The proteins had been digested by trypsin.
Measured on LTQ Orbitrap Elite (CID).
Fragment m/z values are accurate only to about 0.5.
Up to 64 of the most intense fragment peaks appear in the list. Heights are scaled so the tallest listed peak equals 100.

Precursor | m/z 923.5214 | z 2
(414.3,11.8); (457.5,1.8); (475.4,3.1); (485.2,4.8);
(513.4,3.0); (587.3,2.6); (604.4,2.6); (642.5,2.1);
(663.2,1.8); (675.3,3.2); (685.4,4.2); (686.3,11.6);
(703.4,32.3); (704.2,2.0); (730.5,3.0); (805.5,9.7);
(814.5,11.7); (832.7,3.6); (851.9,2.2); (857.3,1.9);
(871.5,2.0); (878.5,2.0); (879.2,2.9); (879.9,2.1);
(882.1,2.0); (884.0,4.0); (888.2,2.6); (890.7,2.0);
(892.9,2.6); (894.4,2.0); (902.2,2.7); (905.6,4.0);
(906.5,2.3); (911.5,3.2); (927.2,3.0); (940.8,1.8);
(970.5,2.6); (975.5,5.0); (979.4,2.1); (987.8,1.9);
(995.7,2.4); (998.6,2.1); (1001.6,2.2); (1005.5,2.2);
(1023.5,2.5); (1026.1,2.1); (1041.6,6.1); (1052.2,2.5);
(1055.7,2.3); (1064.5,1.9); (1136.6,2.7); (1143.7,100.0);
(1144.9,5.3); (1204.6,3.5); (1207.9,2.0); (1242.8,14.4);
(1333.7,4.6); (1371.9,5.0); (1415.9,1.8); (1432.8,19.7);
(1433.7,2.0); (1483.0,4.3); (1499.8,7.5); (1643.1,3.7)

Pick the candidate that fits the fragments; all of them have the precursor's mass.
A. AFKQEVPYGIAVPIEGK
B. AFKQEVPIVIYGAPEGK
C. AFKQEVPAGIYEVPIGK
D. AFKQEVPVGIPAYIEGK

AFKQEVPAGIYEVPIGK, option C.

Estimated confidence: 99%
What each peak is:
* 414.3 = y4
* 513.4 = y5
* 642.5 = y6
* 805.5 = y7
* 975.5 = y9
* 1143.7 = y11
* 1242.8 = y12
* 1371.9 = y13
* 1499.8 = y14
* 814.5 = y15^2+
* 888.2 = y16^2+
* 475.4 = b4
* 604.4 = b5
* 703.4 = b6
* 871.5 = b8
* 1041.6 = b10
* 1204.6 = b11
* 1333.7 = b12
* 1432.8 = b13
* 587.3 = b5-NH3
* 685.4 = b6-H2O
* 911.5 = b9-NH3
* 675.3 = a6
* 686.3 = b6-NH3 or y13^2+
* 704.2 = b6 iso1
* 1144.9 = y11 iso1
* 1433.7 = b13 iso1